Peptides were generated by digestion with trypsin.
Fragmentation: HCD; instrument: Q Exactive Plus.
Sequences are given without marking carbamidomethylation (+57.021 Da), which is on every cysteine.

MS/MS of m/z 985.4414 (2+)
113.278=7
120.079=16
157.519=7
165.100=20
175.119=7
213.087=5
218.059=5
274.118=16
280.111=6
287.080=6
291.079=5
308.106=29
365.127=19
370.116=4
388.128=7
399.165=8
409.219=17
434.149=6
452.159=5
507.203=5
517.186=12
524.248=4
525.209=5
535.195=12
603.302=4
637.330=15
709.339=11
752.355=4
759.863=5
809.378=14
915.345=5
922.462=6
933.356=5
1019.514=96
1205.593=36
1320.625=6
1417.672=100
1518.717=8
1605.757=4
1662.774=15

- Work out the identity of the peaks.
  y1: 175.119
y3: 409.219
y4: 524.248
y5: 637.330
y6: 752.355
y7: 809.378
y8: 922.462
y9: 1019.514
y10: 1205.593
y10++: 603.302
y11: 1320.625
y12: 1417.672
y12++: 709.339
y13: 1518.717
y13++: 759.863
y14: 1605.757
y15: 1662.774
b2: 308.106
b3: 365.127
b4: 452.159
b4-H2O: 434.149
b5-H2O: 535.195
b8-H2O: 933.356
a2: 280.111
int. PD: 213.087
int. CG: 218.059
int. PDW: 399.165
immonium F: 120.079

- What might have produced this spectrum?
  * FCGSTPDWPLGDLDAYR - 99%

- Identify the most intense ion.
  m/z 1417.672 = y12; the last 12 residues (PDWPLGDLDAYR), charge 1+.

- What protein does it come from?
  Uncharacterized protein (Mp_3g13440, A0AAF6B0E9), residues 87 to 103.